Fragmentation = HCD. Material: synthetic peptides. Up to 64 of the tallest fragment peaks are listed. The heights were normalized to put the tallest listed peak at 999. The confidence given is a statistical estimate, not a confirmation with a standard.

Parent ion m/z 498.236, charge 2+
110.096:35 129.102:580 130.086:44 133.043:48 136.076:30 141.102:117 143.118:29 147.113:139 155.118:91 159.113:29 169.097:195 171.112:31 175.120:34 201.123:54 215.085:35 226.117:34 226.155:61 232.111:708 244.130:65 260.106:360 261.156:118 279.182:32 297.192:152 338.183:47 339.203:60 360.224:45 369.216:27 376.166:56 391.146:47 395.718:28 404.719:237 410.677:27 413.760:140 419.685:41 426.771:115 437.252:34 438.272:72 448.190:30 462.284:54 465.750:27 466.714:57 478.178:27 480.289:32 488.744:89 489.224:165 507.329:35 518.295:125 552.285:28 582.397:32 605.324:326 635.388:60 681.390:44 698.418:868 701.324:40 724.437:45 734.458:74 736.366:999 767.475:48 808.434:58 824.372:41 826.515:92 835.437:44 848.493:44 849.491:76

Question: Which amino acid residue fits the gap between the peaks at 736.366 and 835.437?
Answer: Measured gap 99.071 versus residue mass 99.068: a match to valine (V).

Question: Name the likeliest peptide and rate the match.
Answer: C[Carbamidomethyl]VMSGSQVK (0.99)

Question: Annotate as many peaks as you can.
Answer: {"y7": 736.366, "a2": 232.111, "y1-H2O": 129.102, "b2": 260.106, "y6": 605.324, "y1": 147.113, "y5": 518.295, "a1": 133.043, "b3": 391.146, "y1-NH3": 130.086, "y8": 835.437, "b4": 478.178}

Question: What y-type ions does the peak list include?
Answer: y1, y5, y6, y7 and y8.

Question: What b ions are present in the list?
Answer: b2, b3 and b4.